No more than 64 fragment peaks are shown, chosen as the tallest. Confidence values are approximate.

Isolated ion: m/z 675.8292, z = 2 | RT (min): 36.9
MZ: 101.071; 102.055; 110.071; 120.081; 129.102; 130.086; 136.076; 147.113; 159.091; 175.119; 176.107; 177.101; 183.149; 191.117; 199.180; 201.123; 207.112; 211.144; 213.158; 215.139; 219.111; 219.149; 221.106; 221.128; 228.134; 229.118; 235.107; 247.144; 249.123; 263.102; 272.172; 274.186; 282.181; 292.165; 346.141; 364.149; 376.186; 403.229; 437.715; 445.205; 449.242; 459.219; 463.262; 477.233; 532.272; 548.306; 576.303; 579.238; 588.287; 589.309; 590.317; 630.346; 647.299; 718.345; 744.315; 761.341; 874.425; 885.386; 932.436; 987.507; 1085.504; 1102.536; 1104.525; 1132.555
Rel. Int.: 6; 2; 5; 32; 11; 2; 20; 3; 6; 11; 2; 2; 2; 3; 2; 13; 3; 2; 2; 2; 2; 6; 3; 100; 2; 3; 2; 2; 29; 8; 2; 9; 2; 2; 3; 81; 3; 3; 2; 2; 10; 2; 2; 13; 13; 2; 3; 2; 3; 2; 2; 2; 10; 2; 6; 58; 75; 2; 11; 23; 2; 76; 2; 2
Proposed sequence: TFDILNDQ(+0.98)EVR 0.99
Chemical formula: C58H91N15O22 | Monoisotopic mass: 1349.6463 Da | Share of listed intensity explained: 83% | Backbone bonds with an ion: 9 of 10 | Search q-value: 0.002 | Observed mass: 1349.644 Da
Identified fragments:
102.055 Imm-E
120.081 Imm-F
175.119 y1
201.123 DI-28 internal
221.128 a2
228.134 LN internal
229.118 DI internal
235.107 FD-28 internal
249.123 b2
263.102 FD internal
274.186 y2
346.141 b3-18
364.149 b3
376.186 FDI internal
403.229 y3
437.715 y7^2
449.242 a4
459.219 b4-18
477.233 b4
532.272 y4
590.317 b5
647.299 y5
744.315 y6-17
761.341 y6
874.425 y7
987.507 y8
1085.504 y9-17
1102.536 y9

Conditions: Experimental condition: material: salivary glands (mature females); extract: soluble protein, trypsin digest. Proteolysis was carried out with trypsin. Data were collected on Q Exactive Plus.